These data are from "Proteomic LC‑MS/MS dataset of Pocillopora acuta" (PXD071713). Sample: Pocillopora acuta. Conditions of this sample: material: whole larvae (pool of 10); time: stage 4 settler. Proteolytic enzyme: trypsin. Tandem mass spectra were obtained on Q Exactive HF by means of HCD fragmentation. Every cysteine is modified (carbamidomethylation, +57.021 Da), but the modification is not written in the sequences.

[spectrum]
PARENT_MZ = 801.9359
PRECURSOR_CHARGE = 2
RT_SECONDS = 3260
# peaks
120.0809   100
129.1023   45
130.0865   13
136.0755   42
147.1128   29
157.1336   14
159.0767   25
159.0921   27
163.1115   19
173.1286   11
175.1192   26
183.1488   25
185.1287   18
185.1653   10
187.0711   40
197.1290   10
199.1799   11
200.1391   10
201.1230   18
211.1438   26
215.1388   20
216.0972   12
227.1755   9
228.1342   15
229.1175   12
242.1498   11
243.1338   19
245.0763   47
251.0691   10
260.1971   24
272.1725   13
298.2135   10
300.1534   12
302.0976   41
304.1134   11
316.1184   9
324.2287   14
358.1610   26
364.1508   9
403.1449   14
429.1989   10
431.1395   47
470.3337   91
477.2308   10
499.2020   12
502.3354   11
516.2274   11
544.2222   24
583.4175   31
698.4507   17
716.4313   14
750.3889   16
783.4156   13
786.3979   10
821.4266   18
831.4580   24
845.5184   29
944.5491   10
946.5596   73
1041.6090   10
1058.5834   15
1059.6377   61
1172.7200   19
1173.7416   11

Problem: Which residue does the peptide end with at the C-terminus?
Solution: Lysine, symbol K.

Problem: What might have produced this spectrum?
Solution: DADELLTFDLPILK (confidence 0.99)

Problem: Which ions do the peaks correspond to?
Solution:
  147.11 y1+
  260.20 y2+
  470.33 y4+
  583.42 y5+
  698.45 y6+
  845.52 y7+
  946.56 y8+
  1059.64 y9+
  1172.72 y10+
  187.07 b2+
  302.10 b3+
  431.14 b4+
  544.22 b5+
  129.10 y1-H2O+
  130.09 y1-NH3+
  159.08 a2+
  403.14 a4+
  516.23 a5+
  183.15 internal LP-CO
  197.13 internal LT-H2O
  199.18 internal LL-CO
  201.12 internal DL-CO
  211.14 internal LP
  215.14 internal LT
  227.18 internal LL
  229.12 internal DL
  243.13 internal EL
  245.08 internal DE
  324.23 internal LPI
  358.16 internal DEL
  364.15 internal TFD
  429.20 internal ADEL
  477.23 internal LTFD
  120.08 imm F
Looks chimeric with: GELQSASQWELLNLDVDTILR [z=3] - y1+ 175.12, b3+ 300.15, y4+ 502.34, y6+ 716.43, y7+ 831.46, y9+ 1058.58